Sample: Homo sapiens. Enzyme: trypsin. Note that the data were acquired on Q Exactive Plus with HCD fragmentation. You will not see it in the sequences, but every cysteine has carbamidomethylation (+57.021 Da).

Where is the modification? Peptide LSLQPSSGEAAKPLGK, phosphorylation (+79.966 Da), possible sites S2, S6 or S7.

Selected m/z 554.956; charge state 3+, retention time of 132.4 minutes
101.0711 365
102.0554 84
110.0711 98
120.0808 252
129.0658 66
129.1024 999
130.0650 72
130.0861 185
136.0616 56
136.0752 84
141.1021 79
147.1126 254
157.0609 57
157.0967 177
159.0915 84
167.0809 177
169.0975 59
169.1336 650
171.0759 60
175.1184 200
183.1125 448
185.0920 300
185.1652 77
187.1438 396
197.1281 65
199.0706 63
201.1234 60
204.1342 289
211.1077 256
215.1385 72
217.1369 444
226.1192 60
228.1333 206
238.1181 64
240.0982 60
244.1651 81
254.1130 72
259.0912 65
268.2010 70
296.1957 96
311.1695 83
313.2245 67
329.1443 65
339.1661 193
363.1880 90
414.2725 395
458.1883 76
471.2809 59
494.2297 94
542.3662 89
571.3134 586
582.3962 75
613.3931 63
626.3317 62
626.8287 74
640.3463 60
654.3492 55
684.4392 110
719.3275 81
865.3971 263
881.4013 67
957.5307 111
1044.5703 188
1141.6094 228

Site assignment: S2 (LS[+79.9663]LQPSSGEAAKPLGK). The fragment evidence, y12^2 at 571.3134, y11 at 1044.5703 and y12 at 1141.6094, agrees with S2 but not with S6. Supporting ion data: y12^2 at 571.3134, y11 at 1044.5703 and y12 at 1141.6094. Fit: S2, not S7.

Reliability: 99%
Peak assignments: y1 = 147.11, y2 = 204.13, y4 = 414.27, y5 = 542.37, y6 = 613.39, y7 = 684.44, y10 = 957.53, y11 = 1044.57, y12 = 1141.61, y12^2 = 571.31, y1-18 = 129.10, y1-17 = 130.09, y13-18^2 = 626.33, y13-17^2 = 626.83, b2-98 = 183.11, b3-98 = 296.20, internal PSSG = 329.14, internal PSSGE = 458.19, imm Q = 101.07, imm E = 102.06